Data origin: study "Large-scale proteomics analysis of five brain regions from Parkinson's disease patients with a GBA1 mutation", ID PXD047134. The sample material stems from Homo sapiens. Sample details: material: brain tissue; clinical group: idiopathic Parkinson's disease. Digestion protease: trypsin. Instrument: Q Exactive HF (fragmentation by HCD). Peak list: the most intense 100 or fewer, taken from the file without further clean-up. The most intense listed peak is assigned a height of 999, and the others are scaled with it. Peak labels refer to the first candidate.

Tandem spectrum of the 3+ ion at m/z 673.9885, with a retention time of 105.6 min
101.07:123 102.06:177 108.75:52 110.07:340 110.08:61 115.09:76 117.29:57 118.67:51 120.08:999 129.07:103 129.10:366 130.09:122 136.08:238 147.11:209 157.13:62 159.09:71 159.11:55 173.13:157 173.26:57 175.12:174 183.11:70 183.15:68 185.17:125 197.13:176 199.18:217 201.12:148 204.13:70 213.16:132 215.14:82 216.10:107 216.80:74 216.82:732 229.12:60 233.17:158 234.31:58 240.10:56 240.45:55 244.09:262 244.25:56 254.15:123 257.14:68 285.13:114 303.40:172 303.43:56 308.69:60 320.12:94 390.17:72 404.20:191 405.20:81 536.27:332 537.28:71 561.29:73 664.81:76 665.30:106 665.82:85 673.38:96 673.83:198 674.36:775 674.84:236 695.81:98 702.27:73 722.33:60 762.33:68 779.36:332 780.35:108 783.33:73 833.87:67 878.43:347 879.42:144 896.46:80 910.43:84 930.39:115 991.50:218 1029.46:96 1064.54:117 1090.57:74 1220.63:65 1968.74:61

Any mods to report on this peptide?
No modifications to list.

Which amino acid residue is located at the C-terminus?
Lysine, i.e. K.

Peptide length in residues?
Length: 19 residues.

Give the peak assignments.
y1 +K at 147.11, y4 +PYE at 536.27, y5 +E at 665.30, y6 +N at 779.36, y7 +V at 878.43, y8 +L at 991.50, y9 +V at 1090.57, b2 +NE at 244.09, b8 at 702.27, b10 +VE at 930.39, b11 +V at 1029.46, y1-H2O at 129.10, y1-NH3 at 130.09, y6-NH3 at 762.33, b9-H2O at 783.33, a2 at 216.10, internal EPY at 390.17, imm. E at 102.06, imm. Y at 136.08, y4 iso1 at 537.28

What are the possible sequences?
1. NETGGGEGVEVLVNEPYEK - 0.99

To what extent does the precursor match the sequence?
With a calculated m/z of 673.9884, the error comes to +0.2 ppm.

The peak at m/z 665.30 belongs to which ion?
m/z 665.30, ion y5, the last 5 residues (EPYEK), charge 1+.

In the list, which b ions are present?
b2, b8, b10 and b11.

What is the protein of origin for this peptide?
Phosphatidylinositol transfer protein alpha isoform (PITPNA, Q00169), residues 32 to 50.